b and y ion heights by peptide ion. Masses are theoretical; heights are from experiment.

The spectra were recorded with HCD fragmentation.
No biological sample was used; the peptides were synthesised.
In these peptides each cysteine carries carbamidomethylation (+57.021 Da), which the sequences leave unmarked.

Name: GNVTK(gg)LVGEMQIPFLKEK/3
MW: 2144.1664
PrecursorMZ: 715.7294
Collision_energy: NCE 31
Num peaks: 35
147.113 3 y1
172.072 28 b2
271.140 10 b3
276.155 4 y2
372.188 5 b4
381.231 20 y6^2
404.250 8 y3
437.773 3 y7^2
506.775 3 b9^2
517.334 5 y4
567.323 6 y9^2
572.295 2 b10^2
614.326 5 b5
636.324 3 b11^2
660.355 10 y11^2
664.403 5 y5
709.889 7 y12^2
727.410 8 b6
761.456 100 y6
766.431 10 y13^2
826.478 9 b7
874.540 15 y7
883.500 2 b8
887.500 10 y14^2
938.024 23 y15^2
987.558 7 y16^2
1002.598 8 y8
1012.542 10 b9
1133.639 4 y9
1143.583 5 b10
1271.641 6 b11
1319.703 7 y11
1384.725 1 b12
1418.771 2 y12
1531.855 1 y13

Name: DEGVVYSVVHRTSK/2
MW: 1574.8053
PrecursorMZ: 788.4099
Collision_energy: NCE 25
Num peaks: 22
147.113 32 y1
234.145 49 y2
245.077 11 b2
302.098 65 b3
335.193 12 y3
401.167 77 b4
491.294 36 y4
500.235 36 b5
538.796 15 y9^2
588.330 37 y10^2
628.353 46 y5
666.375 63 y12^2
671.841 20 b12^2
715.357 26 b13^2
727.421 53 y6
730.896 58 y13^2
826.489 15 y7
913.521 57 y8
948.467 11 b9
1076.585 100 y9
1085.526 10 b10
1175.653 83 y10

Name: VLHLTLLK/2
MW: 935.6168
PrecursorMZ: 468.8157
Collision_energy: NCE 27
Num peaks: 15
147.113 14 y1
213.160 8 b2
260.197 5 y2
350.219 14 b3
362.739 100 y6^2
373.281 2 y3
419.281 31 y7^2
463.303 3 b4
474.329 10 y4
564.350 4 b5
587.413 23 y5
677.434 9 b6
724.472 45 y6
790.519 5 b7
837.556 5 y7

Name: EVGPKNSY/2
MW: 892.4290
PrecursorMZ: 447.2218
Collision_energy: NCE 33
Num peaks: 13
182.081 100 y1
229.118 17 b2
269.113 28 y2
286.140 1 b3
304.656 17 y5^2
333.166 6 y6^2
383.156 4 y3
511.251 21 y4
608.304 35 y5
625.330 4 b6
665.325 81 y6
712.362 8 b7
764.394 3 y7

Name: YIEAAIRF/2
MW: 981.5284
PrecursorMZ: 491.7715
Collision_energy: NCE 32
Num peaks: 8
166.086 6 y1
277.155 10 b2
322.187 4 y2
435.271 3 y3
506.309 11 y4
577.346 29 y5
706.388 100 y6
819.472 11 y7

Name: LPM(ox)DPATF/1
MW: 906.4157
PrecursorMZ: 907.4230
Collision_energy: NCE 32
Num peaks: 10
211.144 22 b2
267.134 32 y2
358.180 8 b3
435.224 87 y4
473.206 100 b4
550.251 21 y5
570.259 7 b5
641.296 16 b6
742.344 14 b7
794.339 42 y7

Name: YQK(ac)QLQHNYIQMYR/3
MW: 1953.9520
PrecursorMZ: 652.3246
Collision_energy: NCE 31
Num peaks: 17
175.119 14 y1
292.129 24 b2
338.182 4 y2
462.235 18 b3
469.223 5 y3
541.773 3 b8^2
562.769 29 y8^2
597.281 37 y4
683.340 12 y10^2
710.365 23 y5
747.370 13 y11^2
832.422 100 y12^2
873.429 22 y6
896.452 4 y13^2
987.472 38 y7
1124.531 30 y8
1252.589 11 y9